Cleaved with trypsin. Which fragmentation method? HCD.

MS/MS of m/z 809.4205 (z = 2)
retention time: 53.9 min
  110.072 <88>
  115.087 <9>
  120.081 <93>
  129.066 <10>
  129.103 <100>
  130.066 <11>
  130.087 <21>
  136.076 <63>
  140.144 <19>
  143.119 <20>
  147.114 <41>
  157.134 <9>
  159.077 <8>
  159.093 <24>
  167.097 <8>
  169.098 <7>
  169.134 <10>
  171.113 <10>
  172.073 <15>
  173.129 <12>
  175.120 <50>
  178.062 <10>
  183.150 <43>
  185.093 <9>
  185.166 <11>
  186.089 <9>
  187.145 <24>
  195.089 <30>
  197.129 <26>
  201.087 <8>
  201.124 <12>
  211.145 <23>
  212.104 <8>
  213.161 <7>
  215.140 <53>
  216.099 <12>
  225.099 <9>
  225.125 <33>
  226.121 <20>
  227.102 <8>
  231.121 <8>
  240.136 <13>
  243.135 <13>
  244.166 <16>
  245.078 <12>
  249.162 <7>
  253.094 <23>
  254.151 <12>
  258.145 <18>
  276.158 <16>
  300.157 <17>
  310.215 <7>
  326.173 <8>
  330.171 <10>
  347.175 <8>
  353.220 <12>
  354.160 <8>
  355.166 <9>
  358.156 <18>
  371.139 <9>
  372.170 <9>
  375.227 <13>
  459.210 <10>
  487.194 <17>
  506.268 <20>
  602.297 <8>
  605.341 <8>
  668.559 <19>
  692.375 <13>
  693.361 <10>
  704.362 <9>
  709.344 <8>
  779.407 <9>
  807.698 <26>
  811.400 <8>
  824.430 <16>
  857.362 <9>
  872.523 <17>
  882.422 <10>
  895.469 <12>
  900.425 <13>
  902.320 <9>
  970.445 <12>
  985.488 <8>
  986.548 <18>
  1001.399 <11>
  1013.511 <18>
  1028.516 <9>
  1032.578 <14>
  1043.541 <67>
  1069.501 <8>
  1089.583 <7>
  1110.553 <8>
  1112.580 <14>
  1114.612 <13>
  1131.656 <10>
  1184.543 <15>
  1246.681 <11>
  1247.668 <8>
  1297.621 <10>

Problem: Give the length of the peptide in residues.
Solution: The peptide is 14 residues long.

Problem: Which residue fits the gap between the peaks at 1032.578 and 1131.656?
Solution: They sit 99.078 apart, and that matches valine (V) (residue mass 99.068).

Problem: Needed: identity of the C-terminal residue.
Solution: Lysine, i.e. K.

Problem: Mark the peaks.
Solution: 147.11 -> y1 +K; 276.16 -> y2 +E; 375.23 -> y3 +V; 506.27 -> y4 +M; 605.34 -> y5 +V; 1032.58 -> y9; 1131.66 -> y10 +V; 1246.68 -> y11 +D; 692.38 -> y12^2 +H; 372.17 -> b3 +FSH; 487.19 -> b4 +D; 900.43 -> b8; 1013.51 -> b9 +L; 1112.58 -> b10 +V; 129.10 -> y1-18; 130.09 -> y1-17; 258.15 -> y2-18; 1114.61 -> y10-17; 354.16 -> b3-18; 882.42 -> b8-18; 110.07 -> immonium H; 120.08 -> immonium F

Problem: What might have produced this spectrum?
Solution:
1. FSHDVNSLLVMVEK [99%]
Another precursor seems to contribute: TLDEIPLEAETVER, 2+, precursor 807.92. Ions: 175.12 -> y1; 215.14 -> b2; 330.17 -> b3; 459.21 -> b4; 704.36 -> y6; 1043.54 -> y9